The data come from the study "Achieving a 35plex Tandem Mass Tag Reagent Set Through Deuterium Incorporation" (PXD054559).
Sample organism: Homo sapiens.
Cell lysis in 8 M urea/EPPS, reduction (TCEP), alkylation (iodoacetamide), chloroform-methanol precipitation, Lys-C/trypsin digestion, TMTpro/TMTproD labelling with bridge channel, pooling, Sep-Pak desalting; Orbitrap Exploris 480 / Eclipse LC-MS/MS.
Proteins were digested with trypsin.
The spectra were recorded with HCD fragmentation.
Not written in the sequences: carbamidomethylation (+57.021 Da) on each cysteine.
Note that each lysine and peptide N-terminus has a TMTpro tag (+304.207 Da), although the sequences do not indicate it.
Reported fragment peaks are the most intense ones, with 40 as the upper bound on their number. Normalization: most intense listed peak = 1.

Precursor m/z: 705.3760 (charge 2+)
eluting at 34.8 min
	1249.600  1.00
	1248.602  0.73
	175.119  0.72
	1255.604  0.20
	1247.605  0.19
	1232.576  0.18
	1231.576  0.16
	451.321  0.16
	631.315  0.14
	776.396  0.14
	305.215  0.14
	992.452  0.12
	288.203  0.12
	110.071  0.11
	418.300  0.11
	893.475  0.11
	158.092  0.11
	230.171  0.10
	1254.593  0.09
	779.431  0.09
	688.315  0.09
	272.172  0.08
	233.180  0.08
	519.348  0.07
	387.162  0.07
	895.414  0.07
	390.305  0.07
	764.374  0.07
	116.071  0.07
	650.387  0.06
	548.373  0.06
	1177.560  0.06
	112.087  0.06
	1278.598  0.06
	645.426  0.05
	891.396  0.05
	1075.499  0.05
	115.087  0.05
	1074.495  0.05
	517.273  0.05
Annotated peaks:
175.12 y1 +R
517.27 y4 +LND
631.32 y5 +N
891.40 y7 +MQ(deam)
992.45 y8 +T
418.30 b1 +L
519.35 b2 +T
650.39 b3 +M
779.43 b4 +Q(deam)
893.48 b5 +N
158.09 y1-NH3
387.16 y3-NH3
390.31 a1
112.09 Imm-R-NH3
305.22 cleaved tag
Candidates:
#1 LTMQ(deam)NLNDR (medium, 80%)
#2 ITMQ(deam)NLNDR (very low, 20%)
Precursor neutral mass: 1408.737 Da